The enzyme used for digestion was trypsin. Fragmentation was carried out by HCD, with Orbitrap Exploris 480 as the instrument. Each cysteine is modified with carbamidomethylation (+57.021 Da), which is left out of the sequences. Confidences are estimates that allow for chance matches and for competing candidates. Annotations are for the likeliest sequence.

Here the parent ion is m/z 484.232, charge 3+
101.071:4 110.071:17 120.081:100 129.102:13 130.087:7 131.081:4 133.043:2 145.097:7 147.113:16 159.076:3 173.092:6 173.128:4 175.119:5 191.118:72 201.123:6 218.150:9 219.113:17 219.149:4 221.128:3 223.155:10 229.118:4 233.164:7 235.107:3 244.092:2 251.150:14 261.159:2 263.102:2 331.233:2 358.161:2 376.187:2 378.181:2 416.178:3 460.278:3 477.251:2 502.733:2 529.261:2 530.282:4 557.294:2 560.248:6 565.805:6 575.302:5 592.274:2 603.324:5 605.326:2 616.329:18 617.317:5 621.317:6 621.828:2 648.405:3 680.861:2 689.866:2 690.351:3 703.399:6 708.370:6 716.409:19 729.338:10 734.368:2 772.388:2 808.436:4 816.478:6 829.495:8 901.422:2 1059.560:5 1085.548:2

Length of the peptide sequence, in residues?
Residues: 12.

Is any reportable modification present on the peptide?
No, there is none to report.

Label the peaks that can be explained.
147.113: y(1)
218.150: y(2)
378.181: y(3)
477.251: y(4)
592.274: y(5)
729.338: y(6)
502.733: y(8)++
560.248: y(9)++
219.113: b(2)
129.102: y(1)-H2O
130.087: y(1)-NH3
201.123: y(2)-NH3
191.118: a(2)
229.118: int. ID
233.164: int. FI-CO
235.107: int. DF-CO
261.159: int. FI
263.102: int. DF
376.187: int. FID
101.071: immonium Q
110.071: immonium H
120.081: immonium F
133.043: immonium C(cam)

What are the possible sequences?
AFIDFQHDVCAK
Confidence in the match: confident, 99%
Close rivals: none in contention
Another precursor seems to contribute: AFTADQLKDELAK, charge 3, m/z 483.92; its peaks: y(3) 331.233, y(4) 460.278, y(5) 575.302, y(6) 703.399, y(7) 816.478, y(9) 1059.560